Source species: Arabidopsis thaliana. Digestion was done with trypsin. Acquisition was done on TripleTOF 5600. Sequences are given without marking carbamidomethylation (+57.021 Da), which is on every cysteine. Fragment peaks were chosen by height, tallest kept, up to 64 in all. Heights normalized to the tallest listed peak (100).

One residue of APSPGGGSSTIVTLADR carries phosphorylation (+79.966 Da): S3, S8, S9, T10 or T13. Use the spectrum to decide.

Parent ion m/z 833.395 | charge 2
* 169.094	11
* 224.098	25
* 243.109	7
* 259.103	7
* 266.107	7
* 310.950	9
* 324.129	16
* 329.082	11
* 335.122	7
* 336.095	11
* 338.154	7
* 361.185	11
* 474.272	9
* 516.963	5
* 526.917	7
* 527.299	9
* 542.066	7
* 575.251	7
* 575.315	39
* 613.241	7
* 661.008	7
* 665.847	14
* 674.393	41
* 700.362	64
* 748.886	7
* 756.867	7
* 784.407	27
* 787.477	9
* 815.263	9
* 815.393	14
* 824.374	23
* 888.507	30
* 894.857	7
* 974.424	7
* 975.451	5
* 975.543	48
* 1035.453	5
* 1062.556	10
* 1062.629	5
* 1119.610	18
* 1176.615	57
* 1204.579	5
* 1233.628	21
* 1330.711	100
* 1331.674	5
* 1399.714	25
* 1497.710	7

The evidence from y(12) at 1176.615, y(13) at 1233.628 and y(14) at 1330.711 fits S3 and not S8. Evidence: y(9) at 975.543, y(12) at 1176.615 and y(14) at 1330.711. Fits S3. Does not fit S9. y(9) at 975.543, y(12) at 1176.615 and y(14) at 1330.711 can be matched with the modification on S3, but not with it on T10. The site is S3: APS[+79.9663]PGGGSSTIVTLADR.

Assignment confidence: 0.99
Marked peaks: b(2) = 169.094, internal GGGS = 259.103, b(3) = 336.095, y(3) = 361.185, y(4) = 474.272, y(5) = 575.315, y(14)++ = 665.847, y(6) = 674.393, y(15)-H3PO4++ = 700.362, y(16)-H3PO4++ = 748.886, p-H3PO4++ = 784.407, y(7) = 787.477, y(8) = 888.507, y(9) = 975.543, y(11) = 1119.610, y(12) = 1176.615, y(13) = 1233.628, y(14) = 1330.711, y(15)-H3PO4 = 1399.714, y(15) = 1497.710